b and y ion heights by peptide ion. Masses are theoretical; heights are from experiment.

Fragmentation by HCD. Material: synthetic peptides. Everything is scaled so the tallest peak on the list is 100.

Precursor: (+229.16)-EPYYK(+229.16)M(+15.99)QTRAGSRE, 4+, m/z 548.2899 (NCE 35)
359.2128 67 = b(1)
519.2521 67 = y(5)
570.3287 100 = b(5)^2
611.3156 33 = y(13)^3
619.3289 33 = b(3)

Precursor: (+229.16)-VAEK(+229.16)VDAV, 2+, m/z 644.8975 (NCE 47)
118.0863 2 = y(1)
189.1234 3 = y(2)
329.2386 100 = b(1)
400.2757 63 = b(2)
403.2187 3 = y(4)
443.7917 18 = b(4)^2
493.3260 5 = b(5)^2
529.3184 72 = b(3)
550.8394 37 = b(6)^2
586.3580 3 = b(7)^2
760.4766 10 = y(5)
889.5192 4 = y(6)
960.5563 11 = y(7)

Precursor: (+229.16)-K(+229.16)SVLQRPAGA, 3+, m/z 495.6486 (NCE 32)
147.0764 33 = y(2)
218.1135 5 = y(3)
294.2177 53 = b(1)^2
315.1663 62 = y(4)
337.7337 40 = b(2)^2
387.2679 91 = b(3)^2
443.8099 100 = b(4)^2
471.2674 14 = y(5)
507.8392 64 = b(5)^2
585.8898 31 = b(6)^2
599.3260 19 = y(6)
712.4100 48 = y(7)
811.4785 14 = y(8)
898.5105 33 = y(9)

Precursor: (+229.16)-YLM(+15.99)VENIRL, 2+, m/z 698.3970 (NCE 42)
132.1019 3 = y(1)
288.2030 16 = y(2)
393.2336 100 = b(1)
401.2871 10 = y(3)
506.3176 66 = b(2)
515.3300 34 = y(4)
632.8497 3 = b(8)^2
644.3726 10 = y(5)
653.3530 26 = b(3)
743.4410 18 = y(6)
752.4214 8 = b(4)
881.4640 7 = b(5)
890.4764 2 = y(7)
995.5070 7 = b(6)
1003.5605 3 = y(8)

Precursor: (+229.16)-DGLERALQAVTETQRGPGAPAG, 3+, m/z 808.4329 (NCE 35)
244.1292 100 = y(3)
345.1971 34 = b(1)
400.7268 27 = b(5)^2
469.2405 9 = y(6)
515.3027 21 = b(3)
526.2620 9 = y(7)
556.8167 32 = b(8)^2
592.3353 34 = b(9)^2
641.8694 42 = b(10)^2
644.3453 16 = b(4)
692.3933 16 = b(11)^2
756.9146 34 = b(12)^2
800.4464 9 = b(5)
807.4385 12 = b(13)^2
810.4217 11 = y(9)
871.4835 25 = b(6)
890.4766 25 = y(18)^2
911.4694 29 = y(10)
949.5183 23 = b(15)^2
1040.0507 62 = y(21)^2
1090.5847 21 = b(19)^2
1141.5596 39 = y(12)
1240.6281 27 = y(13)
1311.6652 20 = y(14)

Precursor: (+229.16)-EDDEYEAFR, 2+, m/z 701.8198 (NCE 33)
175.1190 100 = y(1)
322.1874 9 = y(2)
359.2128 24 = b(1)
393.2245 77 = y(3)
474.2397 48 = b(2)
522.2671 6 = y(4)
589.2667 81 = b(3)
685.3304 35 = y(5)
718.3093 66 = b(4)
814.3730 61 = y(6)
881.3726 35 = b(5)
929.4000 30 = y(7)
1010.4152 52 = b(6)
1044.4269 17 = y(8)
1081.4523 40 = b(7)
1228.5208 16 = b(8)

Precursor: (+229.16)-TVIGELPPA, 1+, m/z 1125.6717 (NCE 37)
187.1077 18 = y(2)
284.1605 22 = y(3)
331.2179 32 = b(1)
430.2863 48 = b(2)
543.3704 24 = b(3)
600.3918 34 = b(4)
729.4344 100 = b(5)
842.5185 15 = b(6)
939.5712 1 = b(7)

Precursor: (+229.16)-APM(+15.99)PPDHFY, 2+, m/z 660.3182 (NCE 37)
182.0812 4 = y(1)
301.2073 70 = b(1)
329.1496 12 = y(2)
398.2601 13 = b(2)
466.2085 17 = y(3)
496.2471 38 = b(7)^2
545.2955 100 = b(3)
569.7812 5 = b(8)^2
581.2354 1 = y(4)
642.3483 2 = b(4)
678.2882 7 = y(5)
775.3409 49 = y(6)
854.4280 49 = b(6)
991.4869 1 = b(7)
1019.4291 2 = y(8)

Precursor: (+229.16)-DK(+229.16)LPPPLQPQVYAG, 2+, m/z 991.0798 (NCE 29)
310.1397 2 = y(3)
345.1971 6 = b(1)
409.2082 2 = y(4)
610.3943 14 = b(7)^2
634.3195 27 = y(6)
674.4236 100 = b(8)^2
702.4550 9 = b(2)
722.9500 5 = b(9)^2
762.3781 1 = y(7)
786.9793 52 = b(10)^2
815.5391 53 = b(3)
836.5135 41 = b(11)^2
912.5919 9 = b(4)
918.0452 13 = b(12)^2
953.5638 7 = b(13)^2
972.5149 1 = y(9)
1009.6447 1 = b(5)
1069.5676 3 = y(10)
1166.6205 8 = y(11)
1219.7815 10 = b(7)
1347.8401 42 = b(8)

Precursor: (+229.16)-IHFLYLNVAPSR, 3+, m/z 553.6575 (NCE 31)
175.1190 49 = y(1)
180.1055 2 = y(3)^2
240.6602 15 = b(2)^2
314.1944 94 = b(3)^2
343.2543 14 = b(1)
359.2037 31 = y(3)
370.7365 90 = b(4)^2
430.2408 73 = y(4)
452.2681 72 = b(5)^2
480.3132 67 = b(2)
508.8102 17 = b(6)^2
529.3093 42 = y(5)
565.8316 37 = b(7)^2
615.3658 10 = b(8)^2
627.3816 49 = b(3)
643.3522 100 = y(6)
658.8591 3 = y(11)^2
740.4656 51 = b(4)
742.9268 10 = b(11)^2
756.4363 60 = y(7)
903.5290 29 = b(5)
919.4996 52 = y(8)
1016.6130 6 = b(6)
1032.5836 8 = y(9)
1130.6560 4 = b(7)

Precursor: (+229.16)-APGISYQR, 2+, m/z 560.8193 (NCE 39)
175.1190 55 = y(1)
301.2073 100 = b(1)
303.1775 5 = y(2)
398.2601 2 = b(2)
410.7192 5 = y(7)^2
455.2816 12 = b(3)
466.2408 4 = y(3)
553.2729 6 = y(4)
568.3656 20 = b(4)
655.3976 23 = b(5)
666.3569 2 = y(5)
723.3784 5 = y(6)
818.4610 6 = b(6)
820.4312 47 = y(7)
946.5195 6 = b(7)

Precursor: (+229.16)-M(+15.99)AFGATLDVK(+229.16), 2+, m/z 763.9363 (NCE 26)
376.2757 21 = y(1)
377.2056 16 = b(1)
448.2427 11 = b(2)
475.3441 100 = y(2)
590.3711 9 = y(3)
595.3112 15 = b(3)
652.3326 3 = b(4)
703.4551 7 = y(4)
723.3697 8 = b(5)
804.5028 11 = y(5)
824.4174 4 = b(6)
875.5400 4 = y(6)
932.5614 14 = y(7)
937.5015 5 = b(7)
1052.5284 46 = b(8)
1079.6299 10 = y(8)
1150.6670 12 = y(9)
1151.5968 9 = b(9)